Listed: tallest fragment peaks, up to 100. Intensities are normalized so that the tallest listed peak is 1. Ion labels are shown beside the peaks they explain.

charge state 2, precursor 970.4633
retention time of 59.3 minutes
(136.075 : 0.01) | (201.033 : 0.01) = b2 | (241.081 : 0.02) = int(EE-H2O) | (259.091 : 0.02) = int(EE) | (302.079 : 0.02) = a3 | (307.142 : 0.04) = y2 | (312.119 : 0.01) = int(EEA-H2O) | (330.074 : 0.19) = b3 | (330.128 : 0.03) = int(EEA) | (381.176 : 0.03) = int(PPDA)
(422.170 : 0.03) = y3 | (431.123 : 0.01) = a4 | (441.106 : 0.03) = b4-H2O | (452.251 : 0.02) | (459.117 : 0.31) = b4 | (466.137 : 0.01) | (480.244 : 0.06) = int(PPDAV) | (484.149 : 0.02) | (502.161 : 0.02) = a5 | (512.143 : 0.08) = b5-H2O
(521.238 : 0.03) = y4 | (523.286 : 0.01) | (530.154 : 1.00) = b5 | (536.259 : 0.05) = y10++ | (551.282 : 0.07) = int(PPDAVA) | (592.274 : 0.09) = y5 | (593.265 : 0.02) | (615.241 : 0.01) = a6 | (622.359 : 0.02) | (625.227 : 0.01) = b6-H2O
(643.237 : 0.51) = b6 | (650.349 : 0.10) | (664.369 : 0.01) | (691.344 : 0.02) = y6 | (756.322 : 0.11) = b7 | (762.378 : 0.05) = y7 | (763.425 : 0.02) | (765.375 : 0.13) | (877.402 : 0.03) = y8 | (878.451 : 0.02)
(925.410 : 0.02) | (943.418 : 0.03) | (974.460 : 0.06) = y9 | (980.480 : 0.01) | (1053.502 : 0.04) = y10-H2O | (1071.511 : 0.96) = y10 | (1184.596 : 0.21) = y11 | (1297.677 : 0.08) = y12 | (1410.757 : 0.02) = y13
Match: C[Pyro-carbamidomethyl]GEEALIIPPDAVAVDC[Carbamidomethyl]K [medium, 75%]
Precursor neutral mass: 1938.912 Da

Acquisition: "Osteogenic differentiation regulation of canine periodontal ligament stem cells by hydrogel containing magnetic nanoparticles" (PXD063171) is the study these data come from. Origin (species): Canis lupus lupus. The study tests whether an injectable silk fibroin hydrogel containing magnetic nanohydroxyapatite and/or osteogenic growth peptide promotes osteogenic differentiation of canine periodontal ligament stem cells. Proteomics of cells cultured with the different hydrogel formulations was used to identify the signalling pathways involved. The sample: material: periodontal ligament stem cells. The peptides result from digestion with trypsin. These spectra were measured on Q Exactive.